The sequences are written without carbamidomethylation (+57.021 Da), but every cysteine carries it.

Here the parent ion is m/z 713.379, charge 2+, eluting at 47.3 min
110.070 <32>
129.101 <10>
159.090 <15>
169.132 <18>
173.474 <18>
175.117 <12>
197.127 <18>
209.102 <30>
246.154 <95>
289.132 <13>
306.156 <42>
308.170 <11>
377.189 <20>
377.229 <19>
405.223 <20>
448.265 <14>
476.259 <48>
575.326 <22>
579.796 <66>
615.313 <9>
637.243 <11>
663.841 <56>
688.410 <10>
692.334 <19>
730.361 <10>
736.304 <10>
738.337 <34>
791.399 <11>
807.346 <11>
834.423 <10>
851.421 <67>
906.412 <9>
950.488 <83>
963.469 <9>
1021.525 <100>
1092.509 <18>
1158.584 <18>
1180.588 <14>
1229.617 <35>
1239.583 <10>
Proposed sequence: VPAHAVITFEDAR - very high
PTMs: none | Matched intensity: 83% | Observed mass: 1424.743 Da | Stretches of unproven order: T8-D11
Annotated peaks: y1 175.117; y2 246.154; y6 738.337; y7 851.421; y8 950.488; y9 1021.525; y10 1158.584; y10²⁺ 579.796; y11 1229.617; y11²⁺ 615.313; y12²⁺ 663.841; b2 197.127; b4 405.223; b5 476.259; b6 575.326; b7 688.410; b11 1180.588; a2 169.132; a4 377.229; a5 448.265; int. AH 209.102; int. PAH 306.156; int. HAV 308.170; int. PAHA 377.189; immonium H 110.070
Another precursor seems to contribute: WFEENASQSTVK/2 at m/z 713.33, with y8 834.423; y9 963.469; y10 1092.509; y11 1239.583

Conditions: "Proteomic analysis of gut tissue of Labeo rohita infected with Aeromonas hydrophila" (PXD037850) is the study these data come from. This one is from Labeo rohita. Experimental condition: material: intestine tissue; treatment: vehicle (PBS injection); time: 48 hours post infection. The protease here was trypsin. Fragment spectra were generated by HCD and measured on Orbitrap Fusion.